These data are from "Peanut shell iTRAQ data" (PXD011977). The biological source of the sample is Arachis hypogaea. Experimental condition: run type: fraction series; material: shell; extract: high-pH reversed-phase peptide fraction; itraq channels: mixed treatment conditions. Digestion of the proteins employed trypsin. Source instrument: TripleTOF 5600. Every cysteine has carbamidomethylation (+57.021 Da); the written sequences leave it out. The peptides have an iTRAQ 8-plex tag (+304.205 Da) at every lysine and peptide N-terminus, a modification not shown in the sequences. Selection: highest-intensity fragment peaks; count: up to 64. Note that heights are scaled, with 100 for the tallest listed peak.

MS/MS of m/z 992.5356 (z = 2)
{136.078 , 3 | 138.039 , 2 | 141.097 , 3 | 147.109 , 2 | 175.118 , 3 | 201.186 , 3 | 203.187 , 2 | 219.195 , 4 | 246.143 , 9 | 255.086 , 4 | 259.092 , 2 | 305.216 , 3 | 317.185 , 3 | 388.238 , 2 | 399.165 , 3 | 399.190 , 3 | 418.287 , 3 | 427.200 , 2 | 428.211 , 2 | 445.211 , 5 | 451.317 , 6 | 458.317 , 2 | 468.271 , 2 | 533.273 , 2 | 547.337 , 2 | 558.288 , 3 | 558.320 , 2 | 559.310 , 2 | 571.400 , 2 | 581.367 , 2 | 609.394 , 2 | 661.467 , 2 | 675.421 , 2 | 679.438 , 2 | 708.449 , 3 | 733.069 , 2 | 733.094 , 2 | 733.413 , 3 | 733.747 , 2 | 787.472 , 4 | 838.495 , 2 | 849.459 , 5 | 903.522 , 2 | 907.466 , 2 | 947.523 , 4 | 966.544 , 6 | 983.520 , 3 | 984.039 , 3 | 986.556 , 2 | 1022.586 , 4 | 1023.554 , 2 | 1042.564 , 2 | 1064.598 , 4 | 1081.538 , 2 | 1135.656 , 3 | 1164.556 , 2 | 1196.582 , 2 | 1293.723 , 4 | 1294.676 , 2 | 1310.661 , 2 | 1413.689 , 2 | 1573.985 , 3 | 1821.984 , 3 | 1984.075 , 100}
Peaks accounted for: 175.118 y1 +R, 458.317 y4 +LGI, 571.400 y5 +I, 708.449 y6 +H, 966.544 y8 +EE, 1196.582 y10 +DD, 547.337 b2 +LE, 903.522 b5 +QLD, 1413.689 b9, 983.520 p-H2O++, 984.039 p-NH3++, 1984.075 p, 305.216 tag ion
Best candidate: LEQLDDEEHILGIR
P(correct): 90%
Calculated mass: 1983.0580 Da
Error: -0.7 ppm
Cleavages seen: 8 of 13
Observed mass: 1983.057 Da
Order taken from the database: L1-E2, Q3-L4, L11-I13